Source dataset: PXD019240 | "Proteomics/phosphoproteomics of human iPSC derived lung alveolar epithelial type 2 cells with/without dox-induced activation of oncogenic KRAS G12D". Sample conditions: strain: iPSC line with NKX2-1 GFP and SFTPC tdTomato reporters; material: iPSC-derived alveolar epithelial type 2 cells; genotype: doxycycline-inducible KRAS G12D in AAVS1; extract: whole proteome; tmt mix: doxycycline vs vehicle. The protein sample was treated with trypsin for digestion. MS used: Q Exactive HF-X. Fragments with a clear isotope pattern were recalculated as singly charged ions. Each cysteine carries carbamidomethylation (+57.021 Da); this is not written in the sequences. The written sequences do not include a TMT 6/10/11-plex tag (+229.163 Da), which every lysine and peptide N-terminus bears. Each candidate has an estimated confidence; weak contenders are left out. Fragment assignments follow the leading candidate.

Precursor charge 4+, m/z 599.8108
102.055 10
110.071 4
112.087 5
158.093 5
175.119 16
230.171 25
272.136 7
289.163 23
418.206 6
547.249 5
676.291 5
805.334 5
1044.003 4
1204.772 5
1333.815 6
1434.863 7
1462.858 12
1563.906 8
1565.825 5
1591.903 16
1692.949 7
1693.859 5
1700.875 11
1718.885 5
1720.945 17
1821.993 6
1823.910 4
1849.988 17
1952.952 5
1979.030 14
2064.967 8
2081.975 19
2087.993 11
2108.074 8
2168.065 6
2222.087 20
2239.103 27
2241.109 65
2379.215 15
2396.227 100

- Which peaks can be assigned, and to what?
  175.119 is y1 +R; 289.163 is y2 +N; 418.206 is y3 +E; 547.249 is y4 +E; 676.291 is y5 +E; 805.334 is y6 +E; 1204.772 is b4; 1333.815 is b5 +E; 1462.858 is b6 +E; 1591.903 is b7 +E; 1720.945 is b8 +E; 1849.988 is b9 +E; 1979.030 is b10 +E; 2108.074 is b11 +E; 158.093 is y1-NH3; 272.136 is y2-NH3; 1434.863 is a6; 1563.906 is a7; 1692.949 is a8; 1821.993 is a9; 2396.227 is parent; 102.055 is E immonium; 112.087 is R-NH3 immonium; 230.171 is intact tag

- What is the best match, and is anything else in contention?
  MKKEEEEEEEENR
Match confidence: secure

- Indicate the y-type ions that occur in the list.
  y1, y2, y3, y4, y5 and y6.